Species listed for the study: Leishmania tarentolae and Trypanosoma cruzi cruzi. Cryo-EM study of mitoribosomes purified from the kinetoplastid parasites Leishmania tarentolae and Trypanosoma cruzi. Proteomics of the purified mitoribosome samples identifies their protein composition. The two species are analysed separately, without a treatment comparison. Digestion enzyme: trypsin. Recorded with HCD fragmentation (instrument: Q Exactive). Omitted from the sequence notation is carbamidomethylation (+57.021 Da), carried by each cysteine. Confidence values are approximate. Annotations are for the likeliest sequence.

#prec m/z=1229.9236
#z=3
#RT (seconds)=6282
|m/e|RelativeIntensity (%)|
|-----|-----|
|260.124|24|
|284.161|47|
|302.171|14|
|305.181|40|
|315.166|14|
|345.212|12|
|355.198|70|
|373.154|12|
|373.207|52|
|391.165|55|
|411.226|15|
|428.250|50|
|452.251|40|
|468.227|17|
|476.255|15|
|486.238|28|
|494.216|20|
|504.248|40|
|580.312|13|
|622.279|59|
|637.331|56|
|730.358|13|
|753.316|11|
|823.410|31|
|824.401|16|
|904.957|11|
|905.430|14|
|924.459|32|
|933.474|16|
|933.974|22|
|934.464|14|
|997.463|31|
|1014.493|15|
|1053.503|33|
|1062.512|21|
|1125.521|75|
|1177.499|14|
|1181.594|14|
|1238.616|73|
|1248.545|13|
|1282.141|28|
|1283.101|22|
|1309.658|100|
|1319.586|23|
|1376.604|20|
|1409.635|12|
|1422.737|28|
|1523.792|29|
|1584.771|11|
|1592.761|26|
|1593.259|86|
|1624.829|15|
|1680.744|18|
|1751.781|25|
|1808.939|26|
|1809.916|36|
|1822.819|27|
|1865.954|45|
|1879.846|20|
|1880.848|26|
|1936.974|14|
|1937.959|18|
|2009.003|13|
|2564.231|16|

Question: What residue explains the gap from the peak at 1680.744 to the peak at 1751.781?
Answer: Here the gap is 71.037, a match for alanine (A) with its residue mass of 71.037.

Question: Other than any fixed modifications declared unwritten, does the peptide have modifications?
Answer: No reportable modification.

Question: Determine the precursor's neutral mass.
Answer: First m/z − 1.00728, then × 3: 3686.749 Da.

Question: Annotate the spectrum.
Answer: 260.124 (internal STA), 284.161 (b3-H2O), 302.171 (b3), 305.181 (y3), 315.166 (internal GKE), 345.212 (a4), 355.198 (b4-H2O), 373.207 (b4), 391.165 (internal STAM), 452.251 (y4), 476.255 (a5), 486.238 (b5-H2O), 494.216 (internal MHQP), 504.248 (b5), 580.312 (y5), 622.279 (internal PGAMHQ), 637.331 (y6), 823.410 (y7), 904.957 (y17²⁺), 924.459 (y8), 933.474 (y18²⁺), 933.974 (y18²⁺ isotope), 997.463 (b10), 1053.503 (y9), 1125.521 (b11), 1181.594 (y10), 1238.616 (y11), 1282.141 (y26²⁺), 1309.658 (y12), 1422.737 (y13), 1523.792 (y14), 1592.761 (y32²⁺), 1593.259 (y32²⁺ isotope), 1624.829 (y15), 1680.744 (b17), 1751.781 (b18), 1808.939 (y17), 1822.819 (b19), 1865.954 (y18), 1879.846 (b20), 1880.848 (b20 isotope), 1936.974 (y19)

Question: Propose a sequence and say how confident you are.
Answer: ISTAMPGAMHQPGESGQAAGPSTTIAGKETWGQFSAK
Estimated confidence: almost certain, 99%

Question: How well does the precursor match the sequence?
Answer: The theoretical m/z is 1229.9225, which gives an error of +0.9 ppm.